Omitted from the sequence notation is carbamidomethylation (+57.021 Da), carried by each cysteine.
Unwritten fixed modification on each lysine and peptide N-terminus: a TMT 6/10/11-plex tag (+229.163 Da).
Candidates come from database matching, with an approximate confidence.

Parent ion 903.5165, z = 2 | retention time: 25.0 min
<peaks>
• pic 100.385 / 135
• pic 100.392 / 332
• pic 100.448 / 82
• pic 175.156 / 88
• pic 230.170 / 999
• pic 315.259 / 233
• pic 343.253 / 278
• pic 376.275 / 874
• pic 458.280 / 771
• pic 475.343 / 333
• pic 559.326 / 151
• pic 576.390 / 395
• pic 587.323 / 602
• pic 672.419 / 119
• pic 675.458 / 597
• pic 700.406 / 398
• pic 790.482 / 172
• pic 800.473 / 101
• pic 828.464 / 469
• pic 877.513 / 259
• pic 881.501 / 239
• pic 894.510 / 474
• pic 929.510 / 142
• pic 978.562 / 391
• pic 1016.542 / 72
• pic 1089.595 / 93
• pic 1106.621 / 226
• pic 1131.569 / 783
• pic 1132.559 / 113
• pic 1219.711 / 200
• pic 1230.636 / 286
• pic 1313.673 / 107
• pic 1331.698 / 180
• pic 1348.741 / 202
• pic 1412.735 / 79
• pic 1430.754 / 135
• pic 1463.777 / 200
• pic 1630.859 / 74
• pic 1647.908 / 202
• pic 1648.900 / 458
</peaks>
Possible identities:
1. LDELQTSDVTVK, very strong
Elemental formula: C73[13C]8H138N16[15N]2O27
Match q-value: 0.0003
Protein: Nucleoprotein TPR (TPR, A0A8V0ZIK0)
Position in protein: 252-263
Neutral mass: 1805.018 Da
Residues whose order the peaks leave open: none
Annotated peaks: 230.170 tag ion; 376.275 y1; 1131.569 b8; 458.280 b2; 587.323 b3; 675.458 y4; 894.510 p-H2O²⁺; 828.464 b5; 700.406 b4; 576.390 y3; 978.562 y7; 475.343 y2; 1230.636 b9; 343.253 b1; 877.513 y6; 315.259 a1; 1106.621 y8; 1348.741 y10; 1219.711 y9; 1463.777 y11; 790.482 y5; 559.326 a3; 929.510 b6; 1430.754 b11; 1313.673 b10-H2O; 800.473 a5; 1089.595 y8-NH3; 1412.735 b11-H2O; 1016.542 b7

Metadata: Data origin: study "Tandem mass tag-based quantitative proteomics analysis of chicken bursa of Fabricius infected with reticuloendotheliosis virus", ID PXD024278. This one is from Gallus gallus. Conditions of this sample: strain: specific-pathogen-free chicken; material: bursa of Fabricius; fraction: 8. Digested with trypsin. Setup: Q Exactive Plus, HCD.